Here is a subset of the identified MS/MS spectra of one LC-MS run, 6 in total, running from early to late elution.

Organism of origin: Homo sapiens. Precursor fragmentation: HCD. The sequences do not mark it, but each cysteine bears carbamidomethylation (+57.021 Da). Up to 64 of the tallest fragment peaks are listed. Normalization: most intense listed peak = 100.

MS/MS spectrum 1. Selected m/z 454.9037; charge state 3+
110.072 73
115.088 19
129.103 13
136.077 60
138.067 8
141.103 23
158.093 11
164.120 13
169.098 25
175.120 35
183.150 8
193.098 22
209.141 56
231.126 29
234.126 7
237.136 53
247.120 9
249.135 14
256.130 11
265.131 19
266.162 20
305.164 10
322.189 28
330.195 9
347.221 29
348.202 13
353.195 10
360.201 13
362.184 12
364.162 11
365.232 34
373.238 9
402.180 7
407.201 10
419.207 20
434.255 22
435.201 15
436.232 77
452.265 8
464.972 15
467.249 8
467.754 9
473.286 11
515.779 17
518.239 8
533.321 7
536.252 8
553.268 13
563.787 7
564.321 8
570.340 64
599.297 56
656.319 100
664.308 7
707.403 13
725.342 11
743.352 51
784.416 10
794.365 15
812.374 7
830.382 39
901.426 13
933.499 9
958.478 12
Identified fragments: 175.120: y(1) +R; 322.189: y(2) +F; 436.232: y(3) +N; 599.297: y(4) +Y; 656.319: y(5) +G; 743.352: y(6) +S; 830.382: y(7) +S; 901.426: y(8) +A; 266.162: b(2) +KH; 365.232: b(3) +V; 533.321: b(5) +PA; 158.093: y(1)-NH3; 305.164: y(2)-NH3; 419.207: y(3)-NH3; 725.342: y(6)-H2O; 812.374: y(7)-H2O; 249.135: b(2)-NH3; 347.221: b(3)-H2O; 348.202: b(3)-NH3; 141.103: internal PA-CO; 169.098: internal PA; 209.141: internal HV-CO; 237.136: internal HV; 256.130: internal PAS; 110.072: H immonium; 136.077: Y immonium
Ranked matches:
- KHVPASSGYNFR [0.99]
Cleavages seen: 10 of 11
Organism: Homo sapiens
Measured neutral mass: 1361.689 Da

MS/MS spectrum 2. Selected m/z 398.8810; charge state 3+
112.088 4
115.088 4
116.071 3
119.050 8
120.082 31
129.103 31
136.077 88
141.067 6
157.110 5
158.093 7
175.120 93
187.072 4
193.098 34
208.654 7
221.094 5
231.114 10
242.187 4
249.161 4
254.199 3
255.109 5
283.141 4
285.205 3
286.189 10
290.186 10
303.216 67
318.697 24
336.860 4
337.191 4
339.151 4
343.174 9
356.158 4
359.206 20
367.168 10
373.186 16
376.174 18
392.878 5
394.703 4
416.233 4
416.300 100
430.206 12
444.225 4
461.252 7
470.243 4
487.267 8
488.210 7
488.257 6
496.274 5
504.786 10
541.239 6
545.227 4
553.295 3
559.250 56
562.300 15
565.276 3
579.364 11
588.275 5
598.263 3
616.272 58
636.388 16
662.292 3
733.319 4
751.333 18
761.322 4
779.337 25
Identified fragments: 175.120: y(1) +R; 303.216: y(2) +K; 416.300: y(3) +L; 208.654: y(3)++; 579.364: y(4) +Y; 290.186: y(4)++; 636.388: y(5) +G; 318.697: y(5)++; 504.786: y(8)++ +RTD; 336.860: y(8)+++; 562.300: y(9)++ +D; 187.072: b(2) +AD; 343.174: b(3) +R; 444.225: b(4) +T; 559.250: b(5) +D; 616.272: b(6) +G; 779.337: b(7) +Y; 157.110: y(1)-H2O; 158.093: y(1)-NH3; 285.205: y(2)-H2O; 286.189: y(2)-NH3; 496.274: y(8)-NH3++; 553.295: y(9)-H2O++; 541.239: b(5)-H2O; 598.263: b(6)-H2O; 761.322: b(7)-H2O; 588.275: a(6); 392.878: parent-H2O+++; 193.098: internal GY-CO; 221.094: internal GY; 242.187: internal LK; 373.186: internal DRT; 430.206: internal RTDG; 488.210: internal DRTD; 112.088: R-NH3 immonium; 136.077: Y immonium; 337.191: y(8)+++ iso1
Ranked matches:
- ADRTDGYLKR [0.99]
Cleavages seen: 9 of 9
Organism: Homo sapiens
Measured neutral mass: 1193.621 Da

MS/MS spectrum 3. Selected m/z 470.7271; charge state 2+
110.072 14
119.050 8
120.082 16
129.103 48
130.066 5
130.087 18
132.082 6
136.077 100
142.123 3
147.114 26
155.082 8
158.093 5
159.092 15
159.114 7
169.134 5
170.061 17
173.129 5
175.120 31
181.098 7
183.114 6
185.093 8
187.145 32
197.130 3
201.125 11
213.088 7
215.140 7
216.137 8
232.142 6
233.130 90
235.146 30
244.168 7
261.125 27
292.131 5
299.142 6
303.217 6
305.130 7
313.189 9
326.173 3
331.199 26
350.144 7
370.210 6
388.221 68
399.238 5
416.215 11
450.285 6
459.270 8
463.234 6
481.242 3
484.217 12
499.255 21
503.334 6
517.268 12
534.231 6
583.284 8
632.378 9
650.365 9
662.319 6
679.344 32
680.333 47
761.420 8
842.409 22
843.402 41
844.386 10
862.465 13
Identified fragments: 147.114: y(1) +K; 331.199: y(3) +PS; 388.221: y(4) +G; 517.268: y(5) +Q(deam); 680.333: y(6) +Y; 843.402: y(7) +Y; 261.125: b(2) +PY; 129.103: y(1)-H2O; 130.087: y(1)-NH3; 216.137: y(2)-H2O; 313.189: y(3)-H2O; 370.210: y(4)-H2O; 499.255: y(5)-H2O; 662.319: y(6)-H2O; 233.130: a(2); 155.082: internal GP; 185.093: internal PS; 136.077: Y immonium
Ranked matches:
- PYYQ(deam)GPSK [0.99]
Cleavages seen: 6 of 7
Organism: Homo sapiens
Measured neutral mass: 939.440 Da

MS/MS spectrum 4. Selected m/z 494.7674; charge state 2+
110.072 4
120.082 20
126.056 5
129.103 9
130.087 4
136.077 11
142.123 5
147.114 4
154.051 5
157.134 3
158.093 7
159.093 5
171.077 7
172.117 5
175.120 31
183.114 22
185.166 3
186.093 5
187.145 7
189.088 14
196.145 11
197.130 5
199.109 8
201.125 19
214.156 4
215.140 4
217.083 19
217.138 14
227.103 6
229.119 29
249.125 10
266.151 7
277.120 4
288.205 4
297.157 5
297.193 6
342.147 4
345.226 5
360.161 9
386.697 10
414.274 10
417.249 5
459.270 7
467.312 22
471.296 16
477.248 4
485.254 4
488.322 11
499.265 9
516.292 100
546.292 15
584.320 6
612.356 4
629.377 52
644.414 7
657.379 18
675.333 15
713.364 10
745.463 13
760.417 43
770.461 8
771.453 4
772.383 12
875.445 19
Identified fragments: 175.120: y(1) +R; 288.205: y(2) +L; 345.226: y(3) +G; 459.270: y(4) +N; 516.292: y(5) +G; 629.377: y(6) +L; 760.417: y(7) +M; 875.445: y(8) +D; 229.119: b(2) +LD; 360.161: b(3) +M; 158.093: y(1)-NH3; 499.265: y(5)-NH3; 612.356: y(6)-NH3; 342.147: b(3)-H2O; 201.125: a(2)
Ranked matches:
- LDMLGNGLR [0.99]
Cleavages seen: 8 of 8
Organism: Homo sapiens
Measured neutral mass: 987.520 Da

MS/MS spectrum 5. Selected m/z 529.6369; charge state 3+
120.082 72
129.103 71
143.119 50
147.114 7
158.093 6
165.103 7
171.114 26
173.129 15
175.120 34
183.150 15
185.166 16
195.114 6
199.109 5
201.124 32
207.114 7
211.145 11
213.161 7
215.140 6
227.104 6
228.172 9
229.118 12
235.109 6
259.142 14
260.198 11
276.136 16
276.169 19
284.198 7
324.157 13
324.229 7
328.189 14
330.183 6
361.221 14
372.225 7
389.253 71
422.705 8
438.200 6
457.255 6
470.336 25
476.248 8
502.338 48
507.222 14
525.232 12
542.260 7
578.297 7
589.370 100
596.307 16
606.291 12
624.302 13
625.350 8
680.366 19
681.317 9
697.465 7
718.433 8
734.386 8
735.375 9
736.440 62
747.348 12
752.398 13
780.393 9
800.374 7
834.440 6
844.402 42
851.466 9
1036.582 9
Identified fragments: 175.120: y(1) +R; 276.169: y(2) +T; 389.253: y(3) +I; 502.338: y(4) +I; 589.370: y(5) +S; 736.440: y(6) +F; 1036.582: y(10); 680.366: y(13)++ +PPE; 228.172: b(2) +VK; 752.398: b(8); 851.466: b(9) +V; 158.093: y(1)-NH3; 259.142: y(2)-NH3; 372.225: y(3)-NH3; 718.433: y(6)-H2O; 211.145: b(2)-NH3; 734.386: b(8)-H2O; 735.375: b(8)-NH3; 834.440: b(9)-NH3; 173.129: internal SI-CO; 195.114: internal PP; 199.109: internal PE-CO; 201.124: internal SI; 207.114: internal FS-CO; 215.140: internal IT; 227.104: internal PE; 235.109: internal FS; 324.157: internal PPE; 438.200: internal PPEGG; 525.232: internal PPEGGS; 120.082: F immonium
Ranked matches:
- VKPPEGGSVFSIITR [0.95]
Cleavages seen: 9 of 14
Organism: Homo sapiens
Measured neutral mass: 1585.889 Da

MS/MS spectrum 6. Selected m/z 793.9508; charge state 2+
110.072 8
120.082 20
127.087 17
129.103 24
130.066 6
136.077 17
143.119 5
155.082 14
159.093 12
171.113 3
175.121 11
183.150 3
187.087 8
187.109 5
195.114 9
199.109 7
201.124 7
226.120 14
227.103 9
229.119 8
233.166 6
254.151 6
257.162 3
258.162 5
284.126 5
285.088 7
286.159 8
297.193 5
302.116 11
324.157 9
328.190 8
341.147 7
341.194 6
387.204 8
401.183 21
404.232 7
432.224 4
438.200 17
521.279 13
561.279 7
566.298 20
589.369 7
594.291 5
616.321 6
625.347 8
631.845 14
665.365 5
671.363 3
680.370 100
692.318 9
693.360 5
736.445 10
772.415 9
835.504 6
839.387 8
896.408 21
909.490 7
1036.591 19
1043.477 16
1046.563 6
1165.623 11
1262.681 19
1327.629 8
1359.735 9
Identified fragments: 175.121: y(1) +R; 589.369: y(5); 736.445: y(6) +F; 835.504: y(7) +V; 1036.591: y(10) +GGS; 1165.623: y(11) +E; 1262.681: y(12) +P; 631.845: y(12)++; 1359.735: y(13) +P; 680.370: y(13)++; 665.365: b(7); 671.363: y(13)-H2O++; 284.126: internal PEG; 324.157: internal PPE; 341.147: internal PEGG; 438.200: internal PPEGG; 120.082: F immonium
Ranked matches:
- VKPPEGGSVFSIITR [0.99]
Cleavages seen: 9 of 14
Organism: Homo sapiens
Measured neutral mass: 1585.887 Da